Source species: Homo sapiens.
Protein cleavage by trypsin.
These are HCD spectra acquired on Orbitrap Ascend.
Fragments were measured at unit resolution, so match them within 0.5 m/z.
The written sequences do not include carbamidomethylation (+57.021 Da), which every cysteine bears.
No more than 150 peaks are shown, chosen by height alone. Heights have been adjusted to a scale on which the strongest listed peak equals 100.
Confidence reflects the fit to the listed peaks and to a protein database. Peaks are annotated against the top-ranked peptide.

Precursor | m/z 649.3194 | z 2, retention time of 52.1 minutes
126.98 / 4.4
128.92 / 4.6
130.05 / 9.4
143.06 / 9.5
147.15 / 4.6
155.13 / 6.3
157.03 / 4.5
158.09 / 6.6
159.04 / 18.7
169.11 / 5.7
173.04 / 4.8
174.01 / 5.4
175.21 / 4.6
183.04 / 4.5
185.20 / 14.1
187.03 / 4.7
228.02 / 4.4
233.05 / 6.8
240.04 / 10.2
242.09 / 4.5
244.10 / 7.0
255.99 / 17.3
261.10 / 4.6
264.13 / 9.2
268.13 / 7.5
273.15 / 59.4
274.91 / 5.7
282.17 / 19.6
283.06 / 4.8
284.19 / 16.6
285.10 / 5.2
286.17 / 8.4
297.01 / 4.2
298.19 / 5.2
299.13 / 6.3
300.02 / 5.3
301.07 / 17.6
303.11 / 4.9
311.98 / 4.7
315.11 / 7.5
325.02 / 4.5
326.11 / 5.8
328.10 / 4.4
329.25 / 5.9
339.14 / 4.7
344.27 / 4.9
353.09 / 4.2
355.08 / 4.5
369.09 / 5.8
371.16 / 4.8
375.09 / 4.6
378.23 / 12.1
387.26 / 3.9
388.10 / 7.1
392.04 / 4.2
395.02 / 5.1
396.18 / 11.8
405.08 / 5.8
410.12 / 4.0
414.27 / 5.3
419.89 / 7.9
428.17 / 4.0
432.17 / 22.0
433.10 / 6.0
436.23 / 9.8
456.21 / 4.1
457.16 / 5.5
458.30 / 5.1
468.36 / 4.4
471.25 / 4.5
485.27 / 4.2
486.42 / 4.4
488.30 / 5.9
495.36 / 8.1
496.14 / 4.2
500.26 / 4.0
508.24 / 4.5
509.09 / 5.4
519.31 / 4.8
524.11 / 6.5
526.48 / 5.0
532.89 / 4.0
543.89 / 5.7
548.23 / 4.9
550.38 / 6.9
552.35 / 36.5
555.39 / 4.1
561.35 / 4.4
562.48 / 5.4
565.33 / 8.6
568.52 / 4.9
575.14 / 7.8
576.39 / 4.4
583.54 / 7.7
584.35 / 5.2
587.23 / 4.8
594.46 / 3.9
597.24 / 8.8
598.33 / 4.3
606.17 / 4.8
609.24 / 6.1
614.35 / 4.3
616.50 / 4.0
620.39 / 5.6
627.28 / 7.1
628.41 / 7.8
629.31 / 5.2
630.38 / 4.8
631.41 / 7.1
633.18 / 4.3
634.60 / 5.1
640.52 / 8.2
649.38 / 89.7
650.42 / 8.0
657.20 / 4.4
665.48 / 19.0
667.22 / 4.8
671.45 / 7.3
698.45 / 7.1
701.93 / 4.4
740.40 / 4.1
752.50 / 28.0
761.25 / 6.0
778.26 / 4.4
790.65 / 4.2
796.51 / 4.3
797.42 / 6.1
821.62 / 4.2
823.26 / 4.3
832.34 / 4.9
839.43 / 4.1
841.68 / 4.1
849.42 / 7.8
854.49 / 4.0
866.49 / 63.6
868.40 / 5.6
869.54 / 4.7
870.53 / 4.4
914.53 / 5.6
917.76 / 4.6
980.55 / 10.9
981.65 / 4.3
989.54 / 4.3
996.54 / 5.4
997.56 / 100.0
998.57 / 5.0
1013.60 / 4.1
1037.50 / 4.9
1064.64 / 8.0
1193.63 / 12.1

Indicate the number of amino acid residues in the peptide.
11 amino acid residues.

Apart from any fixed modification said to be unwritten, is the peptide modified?
Yes. On the peptide: a heavy SILAC label on R11.

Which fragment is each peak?
y1 = 185.20, y2 = 282.17, y3 = 396.18, y4 = 495.36, y5 = 552.35, y6 = 665.48, y7 = 752.50, y8 = 866.49, y9 = 997.56, b2 = 301.07, b3 = 432.17, b5 = 633.18, y2-H2O = 264.13, y3-H2O = 378.23, y8-NH3 = 849.42, y9-NH3 = 980.55, b2-NH3 = 284.19, b3-H2O = 414.27, a2 = 273.15, precursor-H2O++ = 640.52, immonium W = 159.04, b3 M+1 = 433.10, y9-NH3 M+1 = 981.65

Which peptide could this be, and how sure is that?
NWMNSLGVNPR(+10) (very high)

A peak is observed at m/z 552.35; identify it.
m/z 552.35 = y5; the last 5 residues (GVNPR), charge 1+.

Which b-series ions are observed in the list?
b2, b3 and b5.

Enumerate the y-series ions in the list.
y1, y2, y3, y4, y5, y6, y7, y8 and y9.

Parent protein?
Plastin-2 (LCP1, P13796), residues 402 to 412.